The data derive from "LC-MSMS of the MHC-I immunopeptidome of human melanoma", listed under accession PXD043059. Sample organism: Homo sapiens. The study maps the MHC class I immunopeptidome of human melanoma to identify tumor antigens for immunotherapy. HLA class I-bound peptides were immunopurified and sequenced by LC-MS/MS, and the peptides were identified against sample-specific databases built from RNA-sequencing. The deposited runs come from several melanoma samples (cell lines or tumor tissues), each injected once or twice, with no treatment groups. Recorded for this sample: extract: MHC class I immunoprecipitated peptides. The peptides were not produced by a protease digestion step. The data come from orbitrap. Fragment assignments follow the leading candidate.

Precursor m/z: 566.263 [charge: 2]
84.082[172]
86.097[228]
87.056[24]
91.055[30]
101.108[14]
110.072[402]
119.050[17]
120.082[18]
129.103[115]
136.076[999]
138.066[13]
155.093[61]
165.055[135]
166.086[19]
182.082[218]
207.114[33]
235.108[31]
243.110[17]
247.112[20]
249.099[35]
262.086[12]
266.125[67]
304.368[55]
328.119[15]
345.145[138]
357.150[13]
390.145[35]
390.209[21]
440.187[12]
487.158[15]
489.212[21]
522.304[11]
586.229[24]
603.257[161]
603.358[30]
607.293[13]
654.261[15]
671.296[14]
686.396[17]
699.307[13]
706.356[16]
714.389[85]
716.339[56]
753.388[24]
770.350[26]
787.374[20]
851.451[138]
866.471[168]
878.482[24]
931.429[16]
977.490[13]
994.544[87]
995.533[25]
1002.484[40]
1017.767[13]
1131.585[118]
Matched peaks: 182.08 (y1 +Y), 345.15 (y2 +Y), 247.11 (b2 +VM(ox)), 489.21 (b4 +NQ), 603.26 (b5 +N), 716.34 (b6 +L), 787.37 (b7 +A), 586.23 (b5-NH3), 699.31 (b6-NH3), 770.35 (b7-NH3), 207.11 (int(AY-CO)), 235.11 (int(AY)), 243.11 (int(NQ)), 262.09 (int(M(ox)N)), 357.15 (int(NQN)), 390.15 (int(M(ox)NQ)), 86.10 (imm. L/I), 87.06 (imm. N), 136.08 (imm. Y)
Putative peptide: VM(ox)NQNLAYY (99%)
Chemical formula: C50H74N12O16S
Intensity explained: 50%
Bond coverage: 6 of 8
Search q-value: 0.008
Taxon: Homo sapiens
Neutral mass: 1130.511 Da